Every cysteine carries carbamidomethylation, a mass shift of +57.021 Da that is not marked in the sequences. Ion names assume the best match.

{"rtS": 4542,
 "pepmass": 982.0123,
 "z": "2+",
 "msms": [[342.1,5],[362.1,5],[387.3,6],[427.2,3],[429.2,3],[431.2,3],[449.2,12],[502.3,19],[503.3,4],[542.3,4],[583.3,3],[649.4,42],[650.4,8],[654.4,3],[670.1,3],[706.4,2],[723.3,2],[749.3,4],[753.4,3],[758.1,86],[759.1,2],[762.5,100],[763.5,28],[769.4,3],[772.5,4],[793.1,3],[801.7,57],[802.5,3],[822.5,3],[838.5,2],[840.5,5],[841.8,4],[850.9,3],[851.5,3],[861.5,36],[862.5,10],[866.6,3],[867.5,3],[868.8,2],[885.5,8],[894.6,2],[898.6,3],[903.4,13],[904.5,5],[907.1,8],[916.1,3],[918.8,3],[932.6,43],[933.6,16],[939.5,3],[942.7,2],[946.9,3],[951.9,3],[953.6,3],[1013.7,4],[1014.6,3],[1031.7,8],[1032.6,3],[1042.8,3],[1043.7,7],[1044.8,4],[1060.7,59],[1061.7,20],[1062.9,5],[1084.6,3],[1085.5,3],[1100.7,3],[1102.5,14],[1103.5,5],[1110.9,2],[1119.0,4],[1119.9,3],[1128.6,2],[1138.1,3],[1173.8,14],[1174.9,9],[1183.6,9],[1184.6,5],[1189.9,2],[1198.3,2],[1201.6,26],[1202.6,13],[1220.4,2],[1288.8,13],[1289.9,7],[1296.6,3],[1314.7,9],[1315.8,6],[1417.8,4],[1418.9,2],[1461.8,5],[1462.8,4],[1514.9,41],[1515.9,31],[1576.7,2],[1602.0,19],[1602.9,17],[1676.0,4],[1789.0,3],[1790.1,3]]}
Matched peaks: y_3+ +VLR at 387.3 | y_4+ +D at 502.3 | y_5+ +F at 649.4 | y_6+ +L at 762.5 | y_7+ +V at 861.5 | y_8+ +A at 932.6 | y_9+ +Q at 1060.7 | y_10+ +I at 1173.8 | y_11+ +D at 1288.8 | y_12+ +E at 1417.8 | y_13+ +P at 1514.9 | y_13++ at 758.1 | y_14+ +S at 1602.0 | y_14++ at 801.7 | b_3+ +DFV at 362.1 | b_4+ +S at 449.2 | b_8+ at 903.4 | b_10+ +QA at 1102.5 | b_11+ +V at 1201.6 | b_12+ +L at 1314.7 | b_13+ +F at 1461.8 | b_14+ +D at 1576.7 | b_15+ +V at 1676.0 | b_16+ +L at 1789.0 | y_9-NH3+ at 1043.7 | b_4-H2O+ at 431.2 | b_8-H2O+ at 885.5 | b_10-H2O+ at 1084.6 | b_10-NH3+ at 1085.5 | b_11-H2O+ at 1183.6 | b_12-H2O+ at 1296.6 | y_4+ M+1 at 503.3 | y_5+ M+1 at 650.4 | y_6+ M+1 at 763.5 | y_7+ M+1 at 862.5 | b_8+ M+1 at 904.5 | y_8+ M+1 at 933.6 | y_9-NH3+ M+1 at 1044.8 | y_9+ M+1 at 1061.7 | b_10+ M+1 at 1103.5 | y_10+ M+1 at 1174.9 | b_11+ M+1 at 1202.6 | y_11+ M+1 at 1289.9 | b_12+ M+1 at 1315.8 | y_12+ M+1 at 1418.9 | b_13+ M+1 at 1462.8 | y_13+ M+1 at 1515.9 | y_14+ M+1 at 1602.9 | b_16+ M+1 at 1790.1
Leading candidate: DFVSPEDIQAVLFDVLR
Posterior probability: 0.99
Other candidates: n/a
Monoisotopic mass: 1962.0098 Da
Matched intensity: 84%
Bond coverage: 14 of 16
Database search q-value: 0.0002
Order taken from the database: D1-V3

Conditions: Proteins were proteolysed with trypsin. Fragment masses are of low resolution, good to about 0.5 m/z.